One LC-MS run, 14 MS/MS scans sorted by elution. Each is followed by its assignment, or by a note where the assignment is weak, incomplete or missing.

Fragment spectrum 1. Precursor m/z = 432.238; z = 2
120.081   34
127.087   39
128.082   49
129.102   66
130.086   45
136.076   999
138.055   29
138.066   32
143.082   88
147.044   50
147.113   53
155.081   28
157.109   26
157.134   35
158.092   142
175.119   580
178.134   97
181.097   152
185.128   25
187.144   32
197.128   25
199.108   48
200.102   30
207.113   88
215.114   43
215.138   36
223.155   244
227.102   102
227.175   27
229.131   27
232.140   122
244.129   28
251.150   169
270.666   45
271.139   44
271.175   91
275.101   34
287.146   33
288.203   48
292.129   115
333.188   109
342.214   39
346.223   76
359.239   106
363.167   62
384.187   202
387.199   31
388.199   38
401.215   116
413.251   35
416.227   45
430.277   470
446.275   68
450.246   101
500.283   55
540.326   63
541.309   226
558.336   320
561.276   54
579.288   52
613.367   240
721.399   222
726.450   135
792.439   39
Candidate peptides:
#1 AAYQAAIR - 99%
Calculated mass: 862.4661 Da
Protein: Tonsoku-like protein (TONSL, Q96HA7)
Protein's organism: Homo sapiens
Residues the ladder does not order: none
Fragment assignments:
175.119,y1+
288.203,y2+
359.239,y3+
430.277,y4+
558.336,y5+
721.399,y6+
792.439,y7+
143.082,b2+
157.109,y1-H2O+
158.092,y1-NH3+
271.175,y2-NH3+
342.214,y3-NH3+
413.251,y4-NH3+
541.309,y5-NH3+
157.134,internal AI-CO
185.128,internal AI
200.102,internal QA
271.139,internal QAA
292.129,internal YQ
363.167,internal AYQ
136.076,Imm-Y

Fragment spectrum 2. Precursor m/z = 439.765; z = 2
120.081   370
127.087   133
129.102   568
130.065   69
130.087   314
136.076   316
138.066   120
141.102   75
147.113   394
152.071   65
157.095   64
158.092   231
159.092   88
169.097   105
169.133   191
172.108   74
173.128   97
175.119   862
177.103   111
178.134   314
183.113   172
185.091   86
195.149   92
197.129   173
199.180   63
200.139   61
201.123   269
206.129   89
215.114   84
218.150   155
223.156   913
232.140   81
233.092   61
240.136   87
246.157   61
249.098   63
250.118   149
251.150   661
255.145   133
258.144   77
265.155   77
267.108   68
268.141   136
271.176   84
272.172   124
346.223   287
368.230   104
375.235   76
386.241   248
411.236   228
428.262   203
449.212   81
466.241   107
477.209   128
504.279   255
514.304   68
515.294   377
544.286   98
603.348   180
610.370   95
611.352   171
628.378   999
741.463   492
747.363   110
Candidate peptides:
#1 HLLSPVGR - 99%
Calculated mass: 877.5134 Da
Protein: Sphingomyelin phosphodiesterase 4 (SMPD4, Q9NXE4)
Protein's organism: Homo sapiens
Residues the ladder does not order: P5-V6
Fragment assignments:
175.119,y1+
232.140,y2+
428.262,y4+
515.294,y5+
628.378,y6+
741.463,y7+
251.150,b2+
158.092,y1-NH3+
215.114,y2-NH3+
411.236,y4-NH3+
610.370,y6-H2O+
611.352,y6-NH3+
346.223,b3-H2O+
223.156,a2+
169.133,internal PV-CO
173.128,internal LS-CO
183.113,internal LS-H2O
185.091,internal SP
197.129,internal PV
201.123,internal LS

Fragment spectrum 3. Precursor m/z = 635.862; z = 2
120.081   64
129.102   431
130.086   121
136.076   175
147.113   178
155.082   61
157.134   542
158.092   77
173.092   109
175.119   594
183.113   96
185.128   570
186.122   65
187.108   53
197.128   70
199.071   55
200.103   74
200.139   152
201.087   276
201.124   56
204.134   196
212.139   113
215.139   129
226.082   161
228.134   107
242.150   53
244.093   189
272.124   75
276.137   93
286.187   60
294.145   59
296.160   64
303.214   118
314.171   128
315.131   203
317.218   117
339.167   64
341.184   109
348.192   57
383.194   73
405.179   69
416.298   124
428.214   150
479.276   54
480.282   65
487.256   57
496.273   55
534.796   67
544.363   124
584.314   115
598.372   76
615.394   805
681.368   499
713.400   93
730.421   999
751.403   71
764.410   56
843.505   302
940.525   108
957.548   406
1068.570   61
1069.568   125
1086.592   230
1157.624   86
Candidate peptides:
#1 LAENIDAQLKR - 99%
Calculated mass: 1269.7041 Da
Protein: Nuclear pore glycoprotein p62 (NUP62, P37198)
Protein's organism: Homo sapiens
Residues the ladder does not order: A7-Q8
Fragment assignments:
175.119,y1+
303.214,y2+
416.298,y3+
615.394,y5+
730.421,y6+
843.505,y7+
957.548,y8+
479.276,y8++
1086.592,y9+
1157.624,y10+
185.128,b2+
314.171,b3+
428.214,b4+
158.092,y1-NH3+
286.187,y2-NH3+
598.372,y5-NH3+
713.400,y6-NH3+
940.525,y8-NH3+
1068.570,y9-H2O+
1069.568,y9-NH3+
534.796,y9-H2O++
296.160,b3-H2O+
157.134,a2+
173.092,internal AE-CO
200.103,internal AQ
200.139,internal NI-CO
201.087,internal AE
226.082,internal EN-H2O
228.134,internal NI
242.150,internal QL
244.093,internal EN
315.131,internal AEN

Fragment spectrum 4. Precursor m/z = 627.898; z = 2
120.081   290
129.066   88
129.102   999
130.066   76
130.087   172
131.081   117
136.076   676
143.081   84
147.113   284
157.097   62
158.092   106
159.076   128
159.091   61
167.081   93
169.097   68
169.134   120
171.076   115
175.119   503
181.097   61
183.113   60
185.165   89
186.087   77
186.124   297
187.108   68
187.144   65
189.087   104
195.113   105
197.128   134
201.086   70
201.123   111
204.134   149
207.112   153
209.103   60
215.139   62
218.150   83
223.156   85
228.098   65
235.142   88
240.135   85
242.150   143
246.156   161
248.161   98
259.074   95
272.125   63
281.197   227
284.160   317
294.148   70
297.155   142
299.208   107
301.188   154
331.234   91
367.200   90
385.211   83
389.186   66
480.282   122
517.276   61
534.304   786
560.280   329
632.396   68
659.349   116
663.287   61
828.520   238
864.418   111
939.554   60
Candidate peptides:
#1 GKLQPVSTILAK - 99%
Calculated mass: 1253.7707 Da
Protein: Probable helicase with zinc finger domain (HELZ, P42694)
Protein's organism: Homo sapiens
Residues the ladder does not order: G1-K2, P5-V6, S7-I9
Fragment assignments:
147.113,y1+
218.150,y2+
331.234,y3+
632.396,y6+
828.520,y8+
186.124,b2+
299.208,b3+
129.102,y1-H2O+
130.087,y1-NH3+
201.123,y2-NH3+
939.554,y9-NH3+
169.097,b2-NH3+
281.197,b3-H2O+

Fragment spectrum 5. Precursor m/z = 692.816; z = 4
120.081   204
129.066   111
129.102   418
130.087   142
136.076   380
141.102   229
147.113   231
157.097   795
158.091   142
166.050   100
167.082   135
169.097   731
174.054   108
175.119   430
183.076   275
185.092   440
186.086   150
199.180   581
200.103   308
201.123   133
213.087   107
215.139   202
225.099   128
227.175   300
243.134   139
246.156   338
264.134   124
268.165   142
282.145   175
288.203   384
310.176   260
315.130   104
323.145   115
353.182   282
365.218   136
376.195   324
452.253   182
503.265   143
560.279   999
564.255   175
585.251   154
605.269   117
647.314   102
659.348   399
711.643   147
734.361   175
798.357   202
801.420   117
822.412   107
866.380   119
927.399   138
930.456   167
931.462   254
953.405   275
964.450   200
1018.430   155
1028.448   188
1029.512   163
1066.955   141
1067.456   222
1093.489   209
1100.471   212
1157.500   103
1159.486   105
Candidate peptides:
#1 SPPAVPSPPSSTDHSSHFSNFNDNSR - 90%
Calculated mass: 2767.2222 Da
Protein: Probable helicase with zinc finger domain (HELZ, P42694)
Protein's organism: Homo sapiens
Residues the ladder does not order: S1-P2, P6-S7, P9-H17, N20-F21, N22-D23, N24-S25
Fragment assignments:
175.119,y1+
376.195,y3+
605.269,y5+
866.380,y7+
953.405,y8+
1100.471,y9+
1018.430,y18++
1066.955,y19++
711.643,y19+++
185.092,b2+
282.145,b3+
353.182,b4+
452.253,b5+
798.357,b23+++
158.091,y1-NH3+
167.082,b2-H2O+
264.134,b3-H2O+
157.097,a2+
268.165,internal PAV
365.218,internal PPAV
585.251,internal PPSSTD
120.081,Imm-F
1067.456,y19++ M+1

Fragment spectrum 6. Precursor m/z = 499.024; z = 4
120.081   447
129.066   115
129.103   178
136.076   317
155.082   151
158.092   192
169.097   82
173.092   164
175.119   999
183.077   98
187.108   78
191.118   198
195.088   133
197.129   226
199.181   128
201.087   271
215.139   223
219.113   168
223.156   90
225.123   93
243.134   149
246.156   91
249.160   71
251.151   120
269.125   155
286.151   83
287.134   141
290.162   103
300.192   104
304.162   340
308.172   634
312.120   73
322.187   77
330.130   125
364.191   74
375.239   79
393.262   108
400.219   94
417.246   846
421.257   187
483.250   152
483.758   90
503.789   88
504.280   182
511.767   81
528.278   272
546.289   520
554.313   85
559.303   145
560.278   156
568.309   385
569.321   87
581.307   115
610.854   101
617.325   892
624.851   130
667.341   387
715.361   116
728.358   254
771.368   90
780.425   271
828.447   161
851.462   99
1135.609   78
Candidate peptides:
#1 LGHLKKEEAEIQAELER - 99%
Calculated mass: 1992.0640 Da
Residues the ladder does not order: L1-H3, K5-A9
Fragment assignments:
175.119,y1+
304.162,y2+
417.246,y3+
546.289,y4+
617.325,y5+
308.172,b3+
421.257,b4+
503.789,b9++
1135.609,b10+
568.309,b10++
624.851,b11++
158.092,y1-NH3+
286.151,y2-H2O+
287.134,y2-NH3+
400.219,y3-NH3+
528.278,y4-H2O+
728.358,y6-NH3+
364.191,y6-H2O++
290.162,b3-H2O+
559.303,b10-H2O++
393.262,a4+
173.092,internal EA-CO
183.077,internal EA-H2O
195.088,internal GH
201.087,internal EA
215.139,internal EI-CO
223.156,internal HL-CO
225.123,internal EI-H2O
243.134,internal EI
251.151,internal HL
312.120,internal EEA-H2O
330.130,internal EEA

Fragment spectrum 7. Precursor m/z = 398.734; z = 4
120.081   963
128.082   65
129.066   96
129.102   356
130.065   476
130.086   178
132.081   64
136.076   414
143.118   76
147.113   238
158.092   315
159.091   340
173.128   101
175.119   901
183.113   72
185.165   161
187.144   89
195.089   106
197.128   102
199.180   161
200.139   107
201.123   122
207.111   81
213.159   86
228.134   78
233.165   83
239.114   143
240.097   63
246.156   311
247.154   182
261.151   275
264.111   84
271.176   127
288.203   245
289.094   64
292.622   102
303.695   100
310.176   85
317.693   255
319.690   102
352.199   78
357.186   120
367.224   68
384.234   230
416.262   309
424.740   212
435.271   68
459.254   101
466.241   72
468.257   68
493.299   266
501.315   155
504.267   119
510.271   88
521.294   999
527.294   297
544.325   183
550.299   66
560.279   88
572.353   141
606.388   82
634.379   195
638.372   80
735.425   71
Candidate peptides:
#1 RLNHLVDSLQQLR - 99%
Calculated mass: 1590.8954 Da
Protein: Nuclear pore complex protein Nup214 (NUP214, P35658)
Protein's organism: Homo sapiens
Residues the ladder does not order: R1-N3
Fragment assignments:
175.119,y1+
288.203,y2+
416.262,y3+
544.325,y4+
384.234,b3+
521.294,b4+
261.151,b4++
634.379,b5+
317.693,b5++
367.224,b6++
424.740,b7++
468.257,b8++
158.092,y1-NH3+
271.176,y2-NH3+
527.294,y4-NH3+
504.267,b4-NH3+
459.254,b8-H2O++
493.299,a4+
173.128,internal SL-CO
183.113,internal SL-H2O
185.165,internal LV-CO
200.139,internal LN-CO
201.123,internal SL
213.159,internal LV
228.134,internal LN

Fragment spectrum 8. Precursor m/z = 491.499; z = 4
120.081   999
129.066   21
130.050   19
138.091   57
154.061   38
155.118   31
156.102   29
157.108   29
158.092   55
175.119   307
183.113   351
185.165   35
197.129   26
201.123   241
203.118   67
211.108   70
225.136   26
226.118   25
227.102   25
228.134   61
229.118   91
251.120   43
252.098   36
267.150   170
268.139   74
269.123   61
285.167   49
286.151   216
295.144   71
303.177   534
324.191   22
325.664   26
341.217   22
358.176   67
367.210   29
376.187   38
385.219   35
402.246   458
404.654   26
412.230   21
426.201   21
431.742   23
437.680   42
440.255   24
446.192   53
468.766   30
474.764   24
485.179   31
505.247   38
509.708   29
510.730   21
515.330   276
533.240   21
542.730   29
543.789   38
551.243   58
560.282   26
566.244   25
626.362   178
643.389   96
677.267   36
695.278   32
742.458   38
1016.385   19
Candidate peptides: unidentified

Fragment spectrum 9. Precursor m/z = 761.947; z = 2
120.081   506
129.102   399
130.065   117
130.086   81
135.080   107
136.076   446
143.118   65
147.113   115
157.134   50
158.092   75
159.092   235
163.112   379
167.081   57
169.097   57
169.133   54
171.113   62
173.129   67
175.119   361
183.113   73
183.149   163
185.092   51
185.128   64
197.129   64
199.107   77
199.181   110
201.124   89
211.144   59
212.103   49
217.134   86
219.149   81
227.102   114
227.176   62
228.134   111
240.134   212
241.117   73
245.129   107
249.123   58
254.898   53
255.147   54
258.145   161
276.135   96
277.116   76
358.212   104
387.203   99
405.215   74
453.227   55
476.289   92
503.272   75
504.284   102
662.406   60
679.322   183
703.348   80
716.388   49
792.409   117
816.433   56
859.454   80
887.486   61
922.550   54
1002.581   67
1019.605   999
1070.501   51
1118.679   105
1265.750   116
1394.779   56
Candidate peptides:
#1 KEFVPFLLNFLR - 99%
Calculated mass: 1521.8708 Da
Protein: Codanin-1 (CDAN1, Q8IWY9)
Protein's organism: Homo sapiens
Residues the ladder does not order: F6-L7, L8-L11
Fragment assignments:
175.119,y1+
662.406,y5+
922.550,y7+
1019.605,y8+
1118.679,y9+
1265.750,y10+
1394.779,y11+
258.145,b2+
405.215,b3+
504.284,b4+
158.092,y1-NH3+
1002.581,y8-NH3+
240.134,b2-H2O+
241.117,b2-NH3+
387.203,b3-H2O+
476.289,a4+
358.212,internal PFL
120.081,Imm-F

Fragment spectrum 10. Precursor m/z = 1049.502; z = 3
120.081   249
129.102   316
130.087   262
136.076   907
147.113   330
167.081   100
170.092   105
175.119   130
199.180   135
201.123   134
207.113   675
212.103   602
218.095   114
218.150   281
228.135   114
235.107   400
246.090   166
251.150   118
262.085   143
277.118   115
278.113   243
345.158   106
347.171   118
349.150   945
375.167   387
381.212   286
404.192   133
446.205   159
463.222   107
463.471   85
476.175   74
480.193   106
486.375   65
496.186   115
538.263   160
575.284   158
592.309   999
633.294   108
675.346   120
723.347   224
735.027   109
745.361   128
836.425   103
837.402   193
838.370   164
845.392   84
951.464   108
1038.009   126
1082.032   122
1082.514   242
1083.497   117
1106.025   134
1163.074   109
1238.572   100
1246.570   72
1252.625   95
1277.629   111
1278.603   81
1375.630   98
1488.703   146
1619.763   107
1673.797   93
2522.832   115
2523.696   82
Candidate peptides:
#1 AYNM(ox)VDIIHSVVDEREFFEIMPNYAK - 90%
Calculated mass: 3145.4889 Da
Protein: Propionyl-CoA carboxylase beta chain, mitochondrial (PCCB, P05166)
Protein's organism: Homo sapiens
Residues the ladder does not order: A1-Y2, V5-I8, H9-D13, E14-E19, P22-N23
Fragment assignments:
147.113,y1+
218.150,y2+
381.212,y3+
592.309,y5+
723.347,y6+
836.425,y7+
1673.797,y13+
837.402,y13++
1106.025,y18++
235.107,b2+
349.150,b3+
496.186,b4+
129.102,y1-H2O+
130.087,y1-NH3+
201.123,y2-NH3+
575.284,y5-NH3+
1082.514,b18-H2O++
207.113,a2+
212.103,internal PN
251.150,internal IH
262.085,internal NM(ox)
277.118,internal EF
278.113,internal YN
375.167,internal PNY
446.205,internal PNYA
120.081,Imm-F
136.076,Imm-Y

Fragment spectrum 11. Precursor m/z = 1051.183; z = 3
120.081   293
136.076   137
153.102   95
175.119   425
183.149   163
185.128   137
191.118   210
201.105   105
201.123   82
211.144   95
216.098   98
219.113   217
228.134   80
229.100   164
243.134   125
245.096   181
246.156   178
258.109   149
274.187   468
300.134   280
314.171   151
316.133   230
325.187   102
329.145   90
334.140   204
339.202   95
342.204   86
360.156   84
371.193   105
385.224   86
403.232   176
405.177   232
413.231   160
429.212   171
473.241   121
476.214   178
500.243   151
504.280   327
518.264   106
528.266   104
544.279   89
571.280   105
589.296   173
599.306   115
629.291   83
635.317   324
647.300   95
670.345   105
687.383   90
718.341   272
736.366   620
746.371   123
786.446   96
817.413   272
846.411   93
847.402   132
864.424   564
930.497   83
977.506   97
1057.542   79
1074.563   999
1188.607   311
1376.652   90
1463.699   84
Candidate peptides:
#1 AFADALEVIPM(ox)ALSENSGMNPIQTMTEVR - 98%
Calculated mass: 3150.5036 Da
Protein: T-complex protein 1 subunit epsilon (CCT5, P48643)
Protein's organism: Homo sapiens
Residues the ladder does not order: A1-F2, A3-D4, P10-N16, G18-M19
Fragment assignments:
175.119,y1+
274.187,y2+
403.232,y3+
504.280,y4+
635.317,y5+
736.366,y6+
864.424,y7+
977.506,y8+
1074.563,y9+
1188.607,y10+
1376.652,y12+
1463.699,y13+
219.113,b2+
405.177,b4+
476.214,b5+
589.296,b6+
718.341,b7+
817.413,b8+
930.497,b9+
385.224,y3-H2O+
846.411,y7-H2O+
847.402,y7-NH3+
1057.542,y9-NH3+
201.105,b2-H2O+
191.118,a2+
183.149,internal IP-CO
185.128,internal AL
201.123,internal LS
211.144,internal IP
243.134,internal LE
245.096,internal PM(ox)
258.109,internal ADA
314.171,internal ALE
316.133,internal PM(ox)A
325.187,internal NPI
334.140,internal FAD
339.202,internal PIQ
342.204,internal LEV
371.193,internal ADAL
120.081,Imm-F

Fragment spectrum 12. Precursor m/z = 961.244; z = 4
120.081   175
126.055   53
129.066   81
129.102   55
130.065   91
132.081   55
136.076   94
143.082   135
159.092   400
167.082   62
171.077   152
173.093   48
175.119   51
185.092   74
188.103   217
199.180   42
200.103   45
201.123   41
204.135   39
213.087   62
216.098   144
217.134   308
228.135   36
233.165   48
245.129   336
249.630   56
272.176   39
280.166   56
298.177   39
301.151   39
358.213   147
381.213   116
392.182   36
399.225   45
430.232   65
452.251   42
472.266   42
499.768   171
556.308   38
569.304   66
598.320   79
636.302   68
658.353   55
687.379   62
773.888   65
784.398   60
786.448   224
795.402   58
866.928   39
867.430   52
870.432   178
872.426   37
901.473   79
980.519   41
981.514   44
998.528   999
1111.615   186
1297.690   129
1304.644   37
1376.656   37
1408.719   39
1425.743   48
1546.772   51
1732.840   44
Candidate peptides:
#1 NTPFLYDLVM(ox)THALEWPSLTAQWLPDVTRPEGK - 90%
Calculated mass: 3840.9185 Da
Protein: Histone-binding protein RBBP4 (RBBP4, Q09028)
Protein's organism: Homo sapiens
Residues the ladder does not order: N1-T2, P3-A21, T28-R29, P30-E31, G32-K33
Fragment assignments:
204.135,y2+
430.232,y4+
687.379,y6+
786.448,y7+
901.473,y8+
998.528,y9+
499.768,y9++
1111.615,y10+
556.308,y10++
1297.690,y11+
1425.743,y12+
216.098,b2+
129.102,y1-H2O+
569.304,y5-NH3+
980.519,y9-H2O+
1408.719,y12-NH3+
872.426,b15-H2O++
188.103,a2+
167.082,internal PS-H2O
173.093,internal TA
185.092,internal PS
200.103,internal AQ
201.123,internal SL
213.087,internal PD
217.134,internal PF-CO
245.129,internal PF
280.166,internal PSL-H2O
298.177,internal PSL
301.151,internal TAQ
358.213,internal PFL
392.182,internal LYD
399.225,internal PSLT
598.320,internal PSLTAQ
636.302,internal PFLYD
120.081,Imm-F
136.076,Imm-Y
159.092,Imm-W

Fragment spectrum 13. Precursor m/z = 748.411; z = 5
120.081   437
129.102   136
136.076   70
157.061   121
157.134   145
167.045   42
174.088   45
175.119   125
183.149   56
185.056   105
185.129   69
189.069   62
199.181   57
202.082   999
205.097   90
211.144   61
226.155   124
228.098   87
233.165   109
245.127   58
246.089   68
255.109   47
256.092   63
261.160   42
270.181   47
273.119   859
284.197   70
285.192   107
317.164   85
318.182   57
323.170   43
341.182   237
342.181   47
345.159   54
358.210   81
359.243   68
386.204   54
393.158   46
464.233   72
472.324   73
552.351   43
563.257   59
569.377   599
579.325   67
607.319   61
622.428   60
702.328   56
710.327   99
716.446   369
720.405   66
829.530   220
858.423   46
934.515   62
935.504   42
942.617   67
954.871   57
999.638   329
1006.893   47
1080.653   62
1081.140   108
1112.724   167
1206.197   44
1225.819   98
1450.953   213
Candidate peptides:
#1 SNAIFGMGVLAEHGGHPAQEHFPKLLGLLFPLLAR - 90%
Calculated mass: 3737.0028 Da
Protein: Importin-4 (IPO4, Q8TEX9)
Protein's organism: Homo sapiens
Residues the ladder does not order: S1-N2, F5-H13, G14-F22, P23-L25, L33-A34
Fragment assignments:
175.119,y1+
359.243,y3+
472.324,y4+
569.377,y5+
285.192,y5++
716.446,y6+
829.530,y7+
942.617,y8+
999.638,y9+
1112.724,y10+
1450.953,y13+
1206.197,y22++
202.082,b2+
273.119,b3+
386.204,b4+
552.351,y5-NH3+
185.056,b2-NH3+
255.109,b3-H2O+
256.092,b3-NH3+
174.088,a2+
245.127,a3+
358.210,a4+
157.134,internal AI-CO
183.149,internal PL-CO
185.129,internal AI
189.069,internal GM
205.097,internal FG
211.144,internal PL
226.155,internal PK
233.165,internal IF-CO
246.089,internal GMG
261.160,internal IF
270.181,internal GVL
284.197,internal VLA
318.182,internal IFG
345.159,internal GMGV
393.158,internal FGMG
563.257,internal PAQEH
622.428,internal PKLLGL
710.327,internal PAQEHF
120.081,Imm-F

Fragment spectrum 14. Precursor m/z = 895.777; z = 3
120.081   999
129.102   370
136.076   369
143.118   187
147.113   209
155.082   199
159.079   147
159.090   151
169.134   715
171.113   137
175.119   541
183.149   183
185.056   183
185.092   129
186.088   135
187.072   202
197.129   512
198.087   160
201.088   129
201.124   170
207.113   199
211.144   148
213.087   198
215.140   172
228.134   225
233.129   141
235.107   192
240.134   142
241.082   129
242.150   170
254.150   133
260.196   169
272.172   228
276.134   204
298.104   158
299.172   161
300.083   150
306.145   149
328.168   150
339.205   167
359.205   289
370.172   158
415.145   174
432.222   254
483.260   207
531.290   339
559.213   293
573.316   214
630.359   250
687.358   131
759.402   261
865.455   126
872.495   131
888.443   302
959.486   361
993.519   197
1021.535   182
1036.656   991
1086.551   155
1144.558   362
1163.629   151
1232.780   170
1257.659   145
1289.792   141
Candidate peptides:
#1 DSDPVMAGIGEEIAHFQKELEELK - 60%
Fragment assignments:
147.113,y1+
260.196,y2+
1163.629,y9+
1086.551,y19++
415.145,b4+
129.102,y1-H2O+
573.316,y9-H2O++
185.056,b2-H2O+
300.083,b3-H2O+
120.081,Imm-F

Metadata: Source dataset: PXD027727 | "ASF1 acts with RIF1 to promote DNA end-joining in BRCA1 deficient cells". The origin of the sample is Homo sapiens. Conditions of this sample: strain: HEK293T; material: cells; genotype: overexpression of SFB-tagged ASF1B; treatment: bait: SFB-ASF1B; extract: tandem affinity purification. Protein digestion was performed with trypsin. MS2 spectra: HCD, acquired on Q Exactive HF.